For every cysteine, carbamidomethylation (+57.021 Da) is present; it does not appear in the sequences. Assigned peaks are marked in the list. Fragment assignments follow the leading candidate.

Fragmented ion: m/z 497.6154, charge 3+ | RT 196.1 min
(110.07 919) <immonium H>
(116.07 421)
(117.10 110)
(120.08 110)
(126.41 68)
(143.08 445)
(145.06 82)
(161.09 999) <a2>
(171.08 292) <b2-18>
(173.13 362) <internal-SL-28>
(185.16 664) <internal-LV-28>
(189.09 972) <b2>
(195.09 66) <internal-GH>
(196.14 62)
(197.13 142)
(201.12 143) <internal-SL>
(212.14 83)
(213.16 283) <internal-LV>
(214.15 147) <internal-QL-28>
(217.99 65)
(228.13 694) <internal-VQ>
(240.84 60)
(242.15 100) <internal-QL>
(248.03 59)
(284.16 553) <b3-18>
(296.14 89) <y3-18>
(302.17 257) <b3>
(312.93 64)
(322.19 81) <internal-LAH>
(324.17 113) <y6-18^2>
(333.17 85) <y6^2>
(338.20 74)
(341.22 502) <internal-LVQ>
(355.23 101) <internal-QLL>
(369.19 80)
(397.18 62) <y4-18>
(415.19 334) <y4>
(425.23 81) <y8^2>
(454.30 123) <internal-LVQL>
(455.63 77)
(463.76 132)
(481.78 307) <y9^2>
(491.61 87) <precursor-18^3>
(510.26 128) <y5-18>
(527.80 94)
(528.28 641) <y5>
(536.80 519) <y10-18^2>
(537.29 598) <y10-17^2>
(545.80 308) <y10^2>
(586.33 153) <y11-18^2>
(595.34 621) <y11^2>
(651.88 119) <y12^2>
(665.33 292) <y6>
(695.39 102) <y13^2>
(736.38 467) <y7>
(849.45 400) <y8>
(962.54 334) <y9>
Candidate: TSLVQLLAHLTGHT
Certainty: 0.99
Alternatives: none found
PTMs: none
Precursor error: -0.6 ppm
Matched intensity: 85%

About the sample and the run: Material from Homo sapiens was analysed. Spectra were acquired by HCD fragmentation.